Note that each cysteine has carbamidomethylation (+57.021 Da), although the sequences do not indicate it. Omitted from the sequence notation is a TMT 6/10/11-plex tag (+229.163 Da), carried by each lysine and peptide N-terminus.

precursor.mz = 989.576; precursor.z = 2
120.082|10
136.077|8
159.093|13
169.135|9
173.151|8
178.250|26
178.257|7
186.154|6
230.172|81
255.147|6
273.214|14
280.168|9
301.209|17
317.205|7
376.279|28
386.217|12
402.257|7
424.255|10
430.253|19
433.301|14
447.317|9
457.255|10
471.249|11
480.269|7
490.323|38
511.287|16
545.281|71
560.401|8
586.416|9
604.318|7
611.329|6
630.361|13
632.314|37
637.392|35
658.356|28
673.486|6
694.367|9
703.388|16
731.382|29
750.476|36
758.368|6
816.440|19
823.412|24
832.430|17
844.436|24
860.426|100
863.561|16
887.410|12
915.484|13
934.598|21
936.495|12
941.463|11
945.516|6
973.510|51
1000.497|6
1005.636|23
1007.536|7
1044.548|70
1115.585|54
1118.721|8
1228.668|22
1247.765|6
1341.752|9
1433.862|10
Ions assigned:
376.28 → y_1 +K
433.30 → y_2 +G
490.32 → y_3 +G
637.39 → y_4 +F
750.48 → y_5 +L
863.56 → y_6 +I
934.60 → y_7 +A
1005.64 → y_8 +A
1118.72 → y_9 +I
1247.77 → y_10 +E
1433.86 → y_12 +SV
301.21 → b_1 +A
430.25 → b_2 +E
545.28 → b_3 +D
632.31 → b_4 +S
731.38 → b_5 +V
860.43 → b_6 +E
973.51 → b_7 +I
1044.55 → b_8 +A
1115.59 → b_9 +A
1228.67 → b_10 +I
1341.75 → b_11 +L
273.21 → a_1
402.26 → a_2
604.32 → a_4
703.39 → a_5
832.43 → a_6
945.52 → a_7
120.08 → immonium F
230.17 → cleaved tag
Best candidate: AEDSVEIAAILFGGK
Chance of being right: 99%
Formula: C84[13C]8H150N18[15N]2O27
Theoretical neutral mass: 1977.1188 Da
Matched intensity: 69%
Backbone bonds with an ion: 14 of 14
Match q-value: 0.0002
Protein: Glycine betaine methyltransferase (mtgB, Q24SP7)
Organism: Desulfitobacterium hafniense

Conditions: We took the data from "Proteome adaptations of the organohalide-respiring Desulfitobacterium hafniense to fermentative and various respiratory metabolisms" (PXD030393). The sample derives from Desulfitobacterium hafniense DCB-2. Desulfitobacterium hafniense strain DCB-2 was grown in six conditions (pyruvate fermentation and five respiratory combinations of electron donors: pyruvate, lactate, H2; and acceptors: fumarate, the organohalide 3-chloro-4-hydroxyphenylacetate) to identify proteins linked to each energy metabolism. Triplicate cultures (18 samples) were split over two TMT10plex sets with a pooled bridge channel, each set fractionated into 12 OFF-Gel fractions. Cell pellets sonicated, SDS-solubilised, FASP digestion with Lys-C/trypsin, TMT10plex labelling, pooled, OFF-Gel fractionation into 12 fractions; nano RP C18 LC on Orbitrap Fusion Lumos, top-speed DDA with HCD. Recorded for this sample: strain: DCB-2; material: cells; extract: OFF-Gel peptide fraction; fraction: 01. Peptides were produced with trypsin as the protease. The peptide ions were fragmented by HCD; the mass spectrometer was Orbitrap Fusion Lumos.